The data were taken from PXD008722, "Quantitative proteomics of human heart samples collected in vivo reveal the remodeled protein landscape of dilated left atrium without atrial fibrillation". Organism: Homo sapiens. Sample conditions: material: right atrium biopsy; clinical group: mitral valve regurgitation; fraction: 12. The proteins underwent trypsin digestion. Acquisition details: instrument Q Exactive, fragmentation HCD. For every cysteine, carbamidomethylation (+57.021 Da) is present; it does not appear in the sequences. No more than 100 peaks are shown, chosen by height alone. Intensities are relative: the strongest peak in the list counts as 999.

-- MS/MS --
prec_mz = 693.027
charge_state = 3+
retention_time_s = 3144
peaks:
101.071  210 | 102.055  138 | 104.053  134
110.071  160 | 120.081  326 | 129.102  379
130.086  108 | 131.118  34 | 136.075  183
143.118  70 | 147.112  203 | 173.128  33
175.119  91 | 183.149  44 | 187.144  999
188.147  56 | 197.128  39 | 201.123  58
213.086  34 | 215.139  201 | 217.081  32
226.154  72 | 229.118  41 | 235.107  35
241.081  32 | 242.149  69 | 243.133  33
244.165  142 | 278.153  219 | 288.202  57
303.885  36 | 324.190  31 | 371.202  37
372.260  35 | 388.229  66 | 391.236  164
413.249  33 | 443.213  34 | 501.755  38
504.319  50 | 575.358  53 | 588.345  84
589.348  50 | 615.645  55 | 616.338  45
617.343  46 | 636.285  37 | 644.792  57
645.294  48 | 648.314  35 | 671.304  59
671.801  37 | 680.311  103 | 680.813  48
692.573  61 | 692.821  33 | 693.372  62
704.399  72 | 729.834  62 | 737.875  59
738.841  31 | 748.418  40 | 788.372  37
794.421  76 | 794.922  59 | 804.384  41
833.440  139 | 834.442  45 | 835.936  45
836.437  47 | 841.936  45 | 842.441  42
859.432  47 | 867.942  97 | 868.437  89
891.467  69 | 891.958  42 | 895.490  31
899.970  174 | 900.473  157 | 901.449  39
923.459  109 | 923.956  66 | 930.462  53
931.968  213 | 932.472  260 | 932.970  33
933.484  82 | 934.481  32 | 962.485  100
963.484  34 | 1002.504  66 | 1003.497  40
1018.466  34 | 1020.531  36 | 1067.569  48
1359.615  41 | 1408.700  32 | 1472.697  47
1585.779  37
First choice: TLQM[Oxidation]LRENLEEEAIIMK
Probability correct: 99%
Next best: none in contention
Calculated mass: 2076.0595 Da
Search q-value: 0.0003
Protein: NADH dehydrogenase [ubiquinone] 1 alpha subcomplex subunit 13 (NDUFA13, Q9P0J0)
Residues: 83-99
Protein's organism: Homo sapiens
Order not shown by the fragments: T1-L2, R6-N8
Annotation: a2 (187.144), y1-H2O (129.102), y15^2+i (932.472), y2 (278.153), y15^2 (931.968), immonium Q (101.071), y1 (147.112), b2 (215.139), y15-CH4SO^2 (899.970), y3 (391.236), y15-CH4SO^2+i (900.473), y7 (833.440), immonium E (102.055), immonium M (104.053), y15-NH3^2 (923.459), y1-NH3 (130.086), y8 (962.485), y14^2 (867.942), y14^2+i (868.437), y13^2 (794.421), y6 (704.399), LQ internal (242.149), y15-NH3^2+i (923.956), b8 (1002.504), y13^2+i (794.922), y12^2 (737.875), a2+i (188.147), y5 (575.358), y4 (504.319), y14-NH3^2 (859.432), y14-CH4SO^2+i (836.437), y14-CH4SO^2 (835.936), y7+i (834.442), b2-H2O (197.128), b8^2 (501.755), y8+i (963.484), EEAI internal (443.213), LE internal (243.133), y15^2+2i (932.970)